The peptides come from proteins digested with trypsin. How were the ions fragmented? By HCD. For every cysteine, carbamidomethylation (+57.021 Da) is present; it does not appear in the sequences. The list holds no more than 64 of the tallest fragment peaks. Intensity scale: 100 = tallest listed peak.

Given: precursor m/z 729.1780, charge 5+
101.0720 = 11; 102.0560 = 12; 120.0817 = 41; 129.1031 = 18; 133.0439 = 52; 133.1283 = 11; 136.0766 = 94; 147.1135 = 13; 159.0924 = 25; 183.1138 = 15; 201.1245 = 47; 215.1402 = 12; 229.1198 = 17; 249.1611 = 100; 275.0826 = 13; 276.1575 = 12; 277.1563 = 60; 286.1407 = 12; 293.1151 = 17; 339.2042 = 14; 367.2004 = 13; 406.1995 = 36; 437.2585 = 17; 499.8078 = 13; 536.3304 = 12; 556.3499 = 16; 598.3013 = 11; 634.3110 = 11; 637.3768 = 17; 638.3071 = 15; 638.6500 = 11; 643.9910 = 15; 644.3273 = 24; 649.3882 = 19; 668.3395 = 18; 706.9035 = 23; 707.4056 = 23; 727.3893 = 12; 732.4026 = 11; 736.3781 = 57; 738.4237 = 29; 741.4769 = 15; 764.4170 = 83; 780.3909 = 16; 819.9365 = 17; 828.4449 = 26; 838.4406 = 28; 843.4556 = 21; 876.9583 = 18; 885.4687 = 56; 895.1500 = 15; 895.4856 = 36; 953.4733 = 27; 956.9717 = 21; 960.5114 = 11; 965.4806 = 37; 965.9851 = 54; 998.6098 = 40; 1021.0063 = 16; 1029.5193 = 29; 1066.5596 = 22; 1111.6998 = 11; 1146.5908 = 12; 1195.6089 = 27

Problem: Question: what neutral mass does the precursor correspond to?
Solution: Mass (neutral) 3640.854 Da, computed as (m/z − 1.00728) × 5.

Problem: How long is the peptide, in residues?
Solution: Residue count: 32.

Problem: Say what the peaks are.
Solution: Q immonium 101.0720, E immonium 102.0560, y1-H2O 129.1031, C(cam) immonium 133.0439, Y immonium 136.0766, y1 147.1135, W immonium 159.0924, int IS-H2O 183.1138, int IS 201.1245, int LD 229.1198, a2 249.1611, int CN 275.0826, y2 276.1575, b2 277.1563, int LDG 286.1407, int YE 293.1151, b3 406.1995, y9^2+ 499.8078, y10^2+ 556.3499, b5 634.3110, y16^3+ 643.9910, y16^3+ isotope 644.3273, y11^2+ 649.3882, y12^2+ 706.9035, y12^2+ isotope 707.4056, b13^2+ 736.3781, y13^2+ 764.4170, y14-NH3^2+ 819.9365, y14^2+ 828.4449, y15-NH3^2+ 876.9583, y15^2+ 885.4687, y16-NH3^2+ 956.9717, b8 960.5114, y16^2+ 965.4806, y16^2+ isotope 965.9851, y9 998.6098, y18-NH3^2+ 1021.0063, y18^2+ 1029.5193, y10 1111.6998, b10 1146.5908

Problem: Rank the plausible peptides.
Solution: LYELDGLREGPIDLGACNQDDWISAVRPVIEK, confident, 99%